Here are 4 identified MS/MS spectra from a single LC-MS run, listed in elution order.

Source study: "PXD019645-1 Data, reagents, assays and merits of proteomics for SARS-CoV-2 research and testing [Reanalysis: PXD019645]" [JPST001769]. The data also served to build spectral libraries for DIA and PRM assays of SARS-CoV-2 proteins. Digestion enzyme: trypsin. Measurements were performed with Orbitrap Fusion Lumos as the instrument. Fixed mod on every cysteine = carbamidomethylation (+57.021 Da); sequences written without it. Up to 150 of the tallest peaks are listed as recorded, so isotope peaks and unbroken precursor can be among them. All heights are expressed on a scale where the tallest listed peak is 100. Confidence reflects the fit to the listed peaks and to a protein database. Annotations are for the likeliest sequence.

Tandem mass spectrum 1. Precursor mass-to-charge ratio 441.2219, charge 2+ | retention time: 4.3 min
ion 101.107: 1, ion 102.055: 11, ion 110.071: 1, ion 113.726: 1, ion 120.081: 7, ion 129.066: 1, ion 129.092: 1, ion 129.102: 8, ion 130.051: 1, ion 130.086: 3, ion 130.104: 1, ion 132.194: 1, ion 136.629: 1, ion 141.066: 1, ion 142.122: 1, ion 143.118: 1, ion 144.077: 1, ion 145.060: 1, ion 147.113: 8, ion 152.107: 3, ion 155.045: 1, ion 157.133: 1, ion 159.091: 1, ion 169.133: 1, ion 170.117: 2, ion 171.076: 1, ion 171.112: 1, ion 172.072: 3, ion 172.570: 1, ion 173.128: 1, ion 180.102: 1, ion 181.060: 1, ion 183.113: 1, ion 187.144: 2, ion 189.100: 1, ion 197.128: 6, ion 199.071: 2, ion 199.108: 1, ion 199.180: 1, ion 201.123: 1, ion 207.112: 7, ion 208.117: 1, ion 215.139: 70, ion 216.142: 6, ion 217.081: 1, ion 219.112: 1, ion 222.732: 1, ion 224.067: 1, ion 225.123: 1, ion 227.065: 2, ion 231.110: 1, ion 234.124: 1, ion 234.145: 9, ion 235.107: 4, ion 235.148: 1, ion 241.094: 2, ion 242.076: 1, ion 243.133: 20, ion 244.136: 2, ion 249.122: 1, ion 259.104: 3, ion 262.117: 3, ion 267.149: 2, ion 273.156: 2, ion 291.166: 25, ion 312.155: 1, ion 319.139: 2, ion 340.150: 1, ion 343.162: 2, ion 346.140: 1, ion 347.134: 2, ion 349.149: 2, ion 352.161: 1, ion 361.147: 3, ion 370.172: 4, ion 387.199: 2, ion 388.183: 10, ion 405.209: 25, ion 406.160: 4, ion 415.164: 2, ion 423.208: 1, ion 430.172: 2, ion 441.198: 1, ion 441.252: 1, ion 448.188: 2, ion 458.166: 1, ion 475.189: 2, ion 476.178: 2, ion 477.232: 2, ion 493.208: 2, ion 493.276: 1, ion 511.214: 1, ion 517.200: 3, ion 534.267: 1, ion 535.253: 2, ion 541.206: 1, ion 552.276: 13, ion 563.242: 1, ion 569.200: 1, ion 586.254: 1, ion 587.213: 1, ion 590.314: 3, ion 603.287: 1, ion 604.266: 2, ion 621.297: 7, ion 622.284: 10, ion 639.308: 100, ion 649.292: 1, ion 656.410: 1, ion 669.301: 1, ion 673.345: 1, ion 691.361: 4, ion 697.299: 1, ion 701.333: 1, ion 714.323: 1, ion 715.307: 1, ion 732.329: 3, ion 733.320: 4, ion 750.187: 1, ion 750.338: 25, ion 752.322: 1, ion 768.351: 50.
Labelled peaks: 147.113 y1; 234.145 y2; 291.166 y3; 405.209 y4; 552.276 y5; 639.308 y6; 768.351 y7; 243.133 b2; 477.232 b4; 129.102 y1-H2O; 130.086 y1-NH3; 273.156 y3-H2O; 387.199 y4-H2O; 388.183 y4-NH3; 534.267 y5-H2O; 535.253 y5-NH3; 621.297 y6-H2O; 622.284 y6-NH3; 750.338 y7-H2O; 225.123 b2-H2O; 312.155 b3-H2O; 215.139 a2; 144.077 internal NG-CO; 145.060 internal GS; 172.072 internal NG; 199.071 internal ES-H2O; 207.112 internal SF-CO; 217.081 internal ES; 234.124 internal FN-CO; 235.107 internal SF; 241.094 internal NGS-H2O; 259.104 internal NGS; 262.117 internal FN; 319.139 internal FNG; 349.149 internal SFN; 101.107 imm K; 102.055 imm E; 120.081 imm F; 130.104 y1-H2O iso1; 208.117 internal SF-CO iso1; 216.142 a2 iso1; 235.148 y2 iso1; 244.136 b2 iso1
Call: LESFNGSK [99%]

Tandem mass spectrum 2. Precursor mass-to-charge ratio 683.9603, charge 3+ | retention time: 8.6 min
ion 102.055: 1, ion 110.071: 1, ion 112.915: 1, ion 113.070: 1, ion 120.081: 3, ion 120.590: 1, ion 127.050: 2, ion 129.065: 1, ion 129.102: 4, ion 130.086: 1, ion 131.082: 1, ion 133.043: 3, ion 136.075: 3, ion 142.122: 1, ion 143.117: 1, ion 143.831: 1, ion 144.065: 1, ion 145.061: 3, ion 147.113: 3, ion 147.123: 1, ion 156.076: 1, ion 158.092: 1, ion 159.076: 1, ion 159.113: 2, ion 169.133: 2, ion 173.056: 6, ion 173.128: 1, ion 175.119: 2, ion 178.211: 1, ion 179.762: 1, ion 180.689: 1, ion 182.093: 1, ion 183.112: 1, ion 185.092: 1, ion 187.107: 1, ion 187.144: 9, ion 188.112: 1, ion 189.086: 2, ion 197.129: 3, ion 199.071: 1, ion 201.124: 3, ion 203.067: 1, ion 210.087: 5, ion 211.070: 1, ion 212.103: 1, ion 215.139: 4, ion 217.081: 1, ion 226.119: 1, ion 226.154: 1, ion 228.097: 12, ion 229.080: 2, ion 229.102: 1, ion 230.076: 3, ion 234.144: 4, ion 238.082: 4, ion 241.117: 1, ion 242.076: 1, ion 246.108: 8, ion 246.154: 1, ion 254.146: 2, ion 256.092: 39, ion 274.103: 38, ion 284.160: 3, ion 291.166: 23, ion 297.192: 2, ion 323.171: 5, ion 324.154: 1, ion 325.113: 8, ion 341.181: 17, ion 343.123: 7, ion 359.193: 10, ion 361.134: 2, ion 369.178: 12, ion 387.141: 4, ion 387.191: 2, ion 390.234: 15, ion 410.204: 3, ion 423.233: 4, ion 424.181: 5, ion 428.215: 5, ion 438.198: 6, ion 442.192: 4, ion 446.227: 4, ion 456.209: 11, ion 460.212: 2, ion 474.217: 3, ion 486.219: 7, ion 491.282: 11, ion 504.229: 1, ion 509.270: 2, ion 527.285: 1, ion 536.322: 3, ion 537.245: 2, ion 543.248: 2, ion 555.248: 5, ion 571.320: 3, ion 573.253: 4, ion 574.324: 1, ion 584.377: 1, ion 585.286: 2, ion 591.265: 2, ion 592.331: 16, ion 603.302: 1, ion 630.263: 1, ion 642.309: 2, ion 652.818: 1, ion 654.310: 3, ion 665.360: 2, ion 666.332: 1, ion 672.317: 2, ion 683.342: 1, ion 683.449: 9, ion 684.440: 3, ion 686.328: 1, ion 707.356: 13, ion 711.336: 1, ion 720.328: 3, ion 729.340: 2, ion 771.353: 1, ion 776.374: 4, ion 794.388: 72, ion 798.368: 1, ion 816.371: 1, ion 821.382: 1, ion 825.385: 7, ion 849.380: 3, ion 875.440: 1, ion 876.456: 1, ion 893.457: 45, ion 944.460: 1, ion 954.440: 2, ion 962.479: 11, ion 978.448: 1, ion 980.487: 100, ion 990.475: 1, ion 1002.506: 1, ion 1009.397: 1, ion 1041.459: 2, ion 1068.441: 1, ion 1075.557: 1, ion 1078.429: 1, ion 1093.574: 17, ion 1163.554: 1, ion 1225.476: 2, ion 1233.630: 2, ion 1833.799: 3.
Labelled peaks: 175.119 y1; 423.233 y3; 536.322 y4; 665.360 y5; 825.385 y6; 954.440 y7; 1041.459 y8; 1833.799 y14; 217.081 b2; 460.212 b4; 720.328 b6; 849.380 b7; 1009.397 b8; 1225.476 b10; 158.092 y1-NH3; 199.071 b2-H2O; 1078.429 b9-H2O; 189.086 a2; 821.382 a7; 102.055 imm E; 120.081 imm F; 133.043 imm C(cam); 136.075 imm Y
Call: DTSRPYECSECEITFR [90%]

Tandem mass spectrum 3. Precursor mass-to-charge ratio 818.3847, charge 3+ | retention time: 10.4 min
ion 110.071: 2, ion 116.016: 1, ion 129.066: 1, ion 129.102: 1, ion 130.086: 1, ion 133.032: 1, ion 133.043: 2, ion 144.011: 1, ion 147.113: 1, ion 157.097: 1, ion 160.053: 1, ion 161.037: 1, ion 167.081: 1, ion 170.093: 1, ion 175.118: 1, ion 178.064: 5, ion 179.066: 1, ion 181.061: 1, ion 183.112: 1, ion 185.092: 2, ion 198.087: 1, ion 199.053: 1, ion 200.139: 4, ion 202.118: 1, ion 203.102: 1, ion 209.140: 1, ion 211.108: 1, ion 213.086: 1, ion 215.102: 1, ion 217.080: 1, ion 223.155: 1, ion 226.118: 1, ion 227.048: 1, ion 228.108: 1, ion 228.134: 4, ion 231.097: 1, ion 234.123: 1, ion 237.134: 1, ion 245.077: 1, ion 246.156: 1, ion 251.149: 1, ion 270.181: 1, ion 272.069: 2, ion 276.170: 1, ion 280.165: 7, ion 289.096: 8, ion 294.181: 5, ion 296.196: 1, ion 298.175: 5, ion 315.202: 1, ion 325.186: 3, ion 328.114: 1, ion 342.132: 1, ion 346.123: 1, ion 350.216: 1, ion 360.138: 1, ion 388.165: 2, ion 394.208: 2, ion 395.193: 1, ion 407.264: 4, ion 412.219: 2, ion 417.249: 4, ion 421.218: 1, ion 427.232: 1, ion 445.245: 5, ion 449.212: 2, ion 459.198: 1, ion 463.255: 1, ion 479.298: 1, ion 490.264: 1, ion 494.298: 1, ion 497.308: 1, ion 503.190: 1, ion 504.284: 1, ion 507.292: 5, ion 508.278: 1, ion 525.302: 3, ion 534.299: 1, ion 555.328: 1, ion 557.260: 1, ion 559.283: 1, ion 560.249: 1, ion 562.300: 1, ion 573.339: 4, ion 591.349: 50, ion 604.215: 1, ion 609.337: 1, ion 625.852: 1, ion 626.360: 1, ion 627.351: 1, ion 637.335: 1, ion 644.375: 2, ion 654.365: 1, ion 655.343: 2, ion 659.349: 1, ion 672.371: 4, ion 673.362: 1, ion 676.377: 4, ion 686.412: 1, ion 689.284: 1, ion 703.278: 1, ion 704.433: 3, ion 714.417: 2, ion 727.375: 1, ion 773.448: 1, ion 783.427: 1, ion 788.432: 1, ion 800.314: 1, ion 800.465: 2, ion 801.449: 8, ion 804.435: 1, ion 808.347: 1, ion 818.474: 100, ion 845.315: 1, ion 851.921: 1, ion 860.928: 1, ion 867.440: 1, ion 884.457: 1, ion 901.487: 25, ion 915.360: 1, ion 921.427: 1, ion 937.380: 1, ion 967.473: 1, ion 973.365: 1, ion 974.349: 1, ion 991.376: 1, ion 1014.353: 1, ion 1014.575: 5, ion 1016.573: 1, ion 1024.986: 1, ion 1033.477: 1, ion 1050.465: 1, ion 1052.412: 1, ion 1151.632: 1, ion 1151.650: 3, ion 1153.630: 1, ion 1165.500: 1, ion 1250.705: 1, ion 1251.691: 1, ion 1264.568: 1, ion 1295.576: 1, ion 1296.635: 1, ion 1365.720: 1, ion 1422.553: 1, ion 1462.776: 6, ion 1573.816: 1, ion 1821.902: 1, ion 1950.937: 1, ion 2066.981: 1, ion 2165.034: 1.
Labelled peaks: 175.118 y1; 246.156 y2; 676.377 y6; 804.435 y7; 901.487 y8; 1014.575 y9; 1151.632 y10; 1250.705 y11; 625.852 y11 2+; 1365.720 y12; 1462.776 y13; 860.928 y15 2+; 1821.902 y16; 1950.937 y17; 1033.477 y18 2+; 2165.034 y19; 289.096 b2; 388.165 b3; 503.190 b4; 991.376 b8; 562.300 y5-NH3; 659.349 y6-NH3; 394.208 y7-NH3 2+; 884.457 y8-NH3; 1573.816 y14-H2O; 851.921 y15-H2O 2+; 967.473 y17-NH3 2+; 1024.986 y18-NH3 2+; 272.069 b2-NH3; 973.365 b8-H2O; 974.349 b8-NH3; 1422.553 b12-NH3; 133.043 a1; 328.114 internal DET-H2O; 346.123 internal DET; 350.216 internal VHL; 360.138 internal ETE; 449.212 internal PDVH; 110.071 imm H
Call: CQVDETEEPDVHLPQPYAVAR [99%]

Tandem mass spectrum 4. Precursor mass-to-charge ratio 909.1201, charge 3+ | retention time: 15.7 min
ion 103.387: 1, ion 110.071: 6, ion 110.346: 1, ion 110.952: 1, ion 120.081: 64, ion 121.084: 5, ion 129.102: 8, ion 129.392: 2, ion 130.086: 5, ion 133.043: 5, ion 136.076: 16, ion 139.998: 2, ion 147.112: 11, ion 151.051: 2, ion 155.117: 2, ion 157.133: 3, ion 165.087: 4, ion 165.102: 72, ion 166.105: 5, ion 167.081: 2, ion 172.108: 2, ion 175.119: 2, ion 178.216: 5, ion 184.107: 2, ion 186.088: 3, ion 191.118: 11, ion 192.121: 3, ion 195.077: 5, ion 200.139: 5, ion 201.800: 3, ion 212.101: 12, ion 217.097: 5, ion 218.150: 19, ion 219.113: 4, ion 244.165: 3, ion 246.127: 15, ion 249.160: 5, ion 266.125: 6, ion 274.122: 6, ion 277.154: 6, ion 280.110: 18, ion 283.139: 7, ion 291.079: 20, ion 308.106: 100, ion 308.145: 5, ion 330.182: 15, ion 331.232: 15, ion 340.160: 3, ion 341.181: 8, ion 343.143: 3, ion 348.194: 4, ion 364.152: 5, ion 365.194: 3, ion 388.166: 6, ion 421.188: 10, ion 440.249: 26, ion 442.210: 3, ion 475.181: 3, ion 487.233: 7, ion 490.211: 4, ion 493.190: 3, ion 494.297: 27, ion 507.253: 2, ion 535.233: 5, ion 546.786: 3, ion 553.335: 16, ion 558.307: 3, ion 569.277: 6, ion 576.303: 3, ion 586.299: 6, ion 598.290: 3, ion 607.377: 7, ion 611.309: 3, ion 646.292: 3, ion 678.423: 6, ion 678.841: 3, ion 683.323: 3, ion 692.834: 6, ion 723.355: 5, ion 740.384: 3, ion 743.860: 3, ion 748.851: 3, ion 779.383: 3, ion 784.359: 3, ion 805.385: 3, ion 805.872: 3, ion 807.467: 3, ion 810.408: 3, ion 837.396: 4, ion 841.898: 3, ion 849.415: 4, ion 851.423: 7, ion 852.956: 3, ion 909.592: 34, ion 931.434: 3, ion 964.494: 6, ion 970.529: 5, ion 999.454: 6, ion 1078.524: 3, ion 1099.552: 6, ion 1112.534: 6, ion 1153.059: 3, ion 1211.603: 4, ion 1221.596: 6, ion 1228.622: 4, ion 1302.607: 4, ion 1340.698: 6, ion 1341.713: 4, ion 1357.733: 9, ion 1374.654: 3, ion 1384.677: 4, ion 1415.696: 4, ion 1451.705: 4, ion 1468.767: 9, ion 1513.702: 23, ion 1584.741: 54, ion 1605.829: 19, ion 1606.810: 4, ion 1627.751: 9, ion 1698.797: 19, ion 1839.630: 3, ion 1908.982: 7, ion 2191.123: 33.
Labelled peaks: 147.112 y1; 218.150 y2; 331.232 y3; 494.297 y4; 607.377 y5; 678.423 y6; 807.467 y7; 970.529 y8; 1099.552 y9; 1340.698 y11; 1468.767 y12; 1605.829 y13; 852.956 y14 2+; 1908.982 y16; 2191.123 y19; 308.106 b2; 421.188 b3; 535.233 b4; 129.102 y1-H2O; 130.086 y1-NH3; 200.139 y2-H2O; 805.385 b14-NH3 2+; 280.110 a2; 184.107 internal NP-CO; 186.088 internal NA; 212.101 internal NP; 246.127 internal CI-CO; 249.160 internal IY-CO; 266.125 internal HQ; 274.122 internal CI; 277.154 internal IY; 283.139 internal PNA; 340.160 internal PNAG; 348.194 internal AIY; 364.152 internal YEA; 365.194 internal VHQ; 388.166 internal CIN; 487.233 internal PNAGF; 493.190 internal EYEA; 586.299 internal PNAGFV; 110.071 imm H; 120.081 imm F; 133.043 imm C(cam); 136.076 imm Y; 121.084 imm F iso1
Call: FCINPNAGFVHQLQEYEAIYLAK [99%]